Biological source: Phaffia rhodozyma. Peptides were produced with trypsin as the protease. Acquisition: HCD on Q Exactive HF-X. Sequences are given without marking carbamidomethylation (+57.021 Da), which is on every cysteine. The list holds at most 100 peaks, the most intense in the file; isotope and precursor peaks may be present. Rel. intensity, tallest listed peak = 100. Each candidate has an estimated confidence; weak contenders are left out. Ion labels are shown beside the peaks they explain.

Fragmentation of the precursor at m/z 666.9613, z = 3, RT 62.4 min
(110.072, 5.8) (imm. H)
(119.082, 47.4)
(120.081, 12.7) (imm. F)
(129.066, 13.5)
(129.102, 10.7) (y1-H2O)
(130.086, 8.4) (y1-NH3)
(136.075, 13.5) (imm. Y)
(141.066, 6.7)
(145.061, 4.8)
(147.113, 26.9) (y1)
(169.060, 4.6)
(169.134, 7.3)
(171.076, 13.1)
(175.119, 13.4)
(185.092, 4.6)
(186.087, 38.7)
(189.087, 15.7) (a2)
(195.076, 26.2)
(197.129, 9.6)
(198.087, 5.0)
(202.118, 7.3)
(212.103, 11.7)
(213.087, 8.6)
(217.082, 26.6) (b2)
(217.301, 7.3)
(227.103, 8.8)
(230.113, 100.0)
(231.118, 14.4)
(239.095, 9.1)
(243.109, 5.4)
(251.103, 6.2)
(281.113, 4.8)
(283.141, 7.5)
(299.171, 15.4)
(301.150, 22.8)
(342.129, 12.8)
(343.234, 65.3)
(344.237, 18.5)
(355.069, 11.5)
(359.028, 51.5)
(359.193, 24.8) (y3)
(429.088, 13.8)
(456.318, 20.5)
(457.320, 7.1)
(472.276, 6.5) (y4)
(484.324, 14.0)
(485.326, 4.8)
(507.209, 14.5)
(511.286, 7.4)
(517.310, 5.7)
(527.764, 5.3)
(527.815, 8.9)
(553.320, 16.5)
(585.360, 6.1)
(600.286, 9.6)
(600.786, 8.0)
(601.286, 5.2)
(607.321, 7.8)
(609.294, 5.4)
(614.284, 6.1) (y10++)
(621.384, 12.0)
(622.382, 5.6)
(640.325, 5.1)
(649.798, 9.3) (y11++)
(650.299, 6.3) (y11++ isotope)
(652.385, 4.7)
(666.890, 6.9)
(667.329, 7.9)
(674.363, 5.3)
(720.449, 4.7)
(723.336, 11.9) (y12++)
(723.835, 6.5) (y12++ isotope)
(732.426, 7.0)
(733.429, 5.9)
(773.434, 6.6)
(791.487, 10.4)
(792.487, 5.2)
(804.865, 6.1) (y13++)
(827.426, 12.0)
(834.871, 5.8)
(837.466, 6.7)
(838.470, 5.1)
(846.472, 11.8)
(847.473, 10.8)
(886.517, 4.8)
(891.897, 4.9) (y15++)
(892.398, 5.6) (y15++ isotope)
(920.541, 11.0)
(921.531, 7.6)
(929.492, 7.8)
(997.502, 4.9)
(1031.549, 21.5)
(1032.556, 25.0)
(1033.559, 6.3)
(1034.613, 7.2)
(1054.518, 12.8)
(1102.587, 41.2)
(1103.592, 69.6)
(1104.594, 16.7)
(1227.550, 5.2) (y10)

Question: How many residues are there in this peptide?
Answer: It has 17 residues.

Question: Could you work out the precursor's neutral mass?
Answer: A neutral mass of 1997.862 Da follows from (m/z − 1.00728) × 3.

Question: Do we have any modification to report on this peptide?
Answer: No reportable modification.

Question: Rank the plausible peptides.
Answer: TDSSYFAFCSSHHLPDK 99%
Probable co-eluting peptide: TQAGQNFELPVK, 2+, precursor 666.35. Ions: b2 230.11, b3 301.15, y3 343.23, y4 456.32, y5 585.36, y6 732.43, y7 846.47, y9 1031.55, y10 1102.59